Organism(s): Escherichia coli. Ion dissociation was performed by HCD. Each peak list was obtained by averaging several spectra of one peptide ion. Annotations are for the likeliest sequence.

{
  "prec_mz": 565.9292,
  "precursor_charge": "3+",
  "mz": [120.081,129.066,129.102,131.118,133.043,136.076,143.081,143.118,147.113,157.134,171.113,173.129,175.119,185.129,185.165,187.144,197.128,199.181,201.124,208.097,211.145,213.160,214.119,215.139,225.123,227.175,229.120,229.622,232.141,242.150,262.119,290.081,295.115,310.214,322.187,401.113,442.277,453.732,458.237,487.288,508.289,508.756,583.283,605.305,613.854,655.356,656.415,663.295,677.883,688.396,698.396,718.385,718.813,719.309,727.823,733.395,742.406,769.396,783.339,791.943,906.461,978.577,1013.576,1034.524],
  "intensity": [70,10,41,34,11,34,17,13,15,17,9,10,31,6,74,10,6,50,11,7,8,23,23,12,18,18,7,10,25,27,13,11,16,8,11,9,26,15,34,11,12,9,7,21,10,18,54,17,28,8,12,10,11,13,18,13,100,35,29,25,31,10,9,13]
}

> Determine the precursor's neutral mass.
Result 1694.766 Da; calc: (m/z − 1.00728) × 3.

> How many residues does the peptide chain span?
Number of residues: 13.

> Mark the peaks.
y_1+ (175.119), y_2+ (322.187), y_4+ (508.289), y_5+ (655.356), y_6+ (769.396), y_7+ (906.461), y_7++ (453.732), y_8+ (1034.524), y_9++ (583.283), y_10++ (663.295), y_11++ (727.823), b_2+ (242.150), y_8-H2O++ (508.756), y_11-H2O++ (718.813), y_11-NH3++ (719.309), y_12-NH3++ (783.339), b_2-NH3+ (225.123), immonium F (120.081), immonium C(cam) (133.043)

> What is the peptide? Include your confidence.
LQEC[+57.0215]MQHNFSVFR
How sure: very high